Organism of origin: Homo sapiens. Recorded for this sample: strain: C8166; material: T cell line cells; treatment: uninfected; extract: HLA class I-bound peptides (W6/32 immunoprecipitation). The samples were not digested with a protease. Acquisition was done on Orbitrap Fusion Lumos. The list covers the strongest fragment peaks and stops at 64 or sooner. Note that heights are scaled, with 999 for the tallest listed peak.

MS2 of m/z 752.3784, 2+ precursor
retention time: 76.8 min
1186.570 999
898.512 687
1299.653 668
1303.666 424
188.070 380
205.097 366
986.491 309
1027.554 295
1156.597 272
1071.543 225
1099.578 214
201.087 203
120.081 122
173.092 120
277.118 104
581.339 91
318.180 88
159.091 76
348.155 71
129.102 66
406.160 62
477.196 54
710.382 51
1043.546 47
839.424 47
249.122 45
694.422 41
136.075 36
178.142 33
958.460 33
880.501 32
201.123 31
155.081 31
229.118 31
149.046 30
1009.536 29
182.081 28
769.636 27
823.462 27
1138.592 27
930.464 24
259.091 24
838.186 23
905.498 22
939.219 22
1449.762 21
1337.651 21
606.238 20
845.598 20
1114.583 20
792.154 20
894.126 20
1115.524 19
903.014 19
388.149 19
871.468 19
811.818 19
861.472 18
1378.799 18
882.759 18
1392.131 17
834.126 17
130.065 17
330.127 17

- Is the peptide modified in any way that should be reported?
  No, there is none to report.

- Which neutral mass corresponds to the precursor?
  With 1.00728 as the proton mass, (m/z − 1.00728) × 2 = 1502.742 Da.

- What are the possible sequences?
  AEFEEPRVIDLW
ID confidence: 99%

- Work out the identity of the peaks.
  120.081  immonium F
159.091  immonium W
173.092  a(2)
201.087  b(2)
201.123  ID-CO internal
205.097  y(1)
229.118  ID internal
249.122  EF-CO internal
259.091  EE internal
277.118  EF internal
318.180  y(2)
348.155  b(3)
388.149  EFE-H2O internal
406.160  EFE internal
477.196  b(4)
581.339  PRVID internal
606.238  b(5)
694.422  PRVIDL internal
880.501  y(7)-H2O
898.512  y(7)
930.464  a(8)
958.460  b(8)
1009.536  y(8)-H2O
1027.554  y(8)
1043.546  a(9)
1071.543  b(9)
1138.592  y(9)-H2O
1156.597  y(9)
1186.570  b(10)
1299.653  b(11)
1303.666  y(10)

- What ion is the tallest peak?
  m/z 1186.570 is assigned as b(10), that is, the first 10 residues (AEFEEPRVID), charge 1+.

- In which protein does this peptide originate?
  Alpha-2-macroglobulin receptor-associated protein (LRPAP1, P30533), residues 250 to 261.

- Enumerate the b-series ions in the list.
  b2, b3, b4, b5, b8, b9, b10 and b11.

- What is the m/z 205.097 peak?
  The annotation at m/z 205.097 is y(1), which stands for the last residue (W), charge 1+.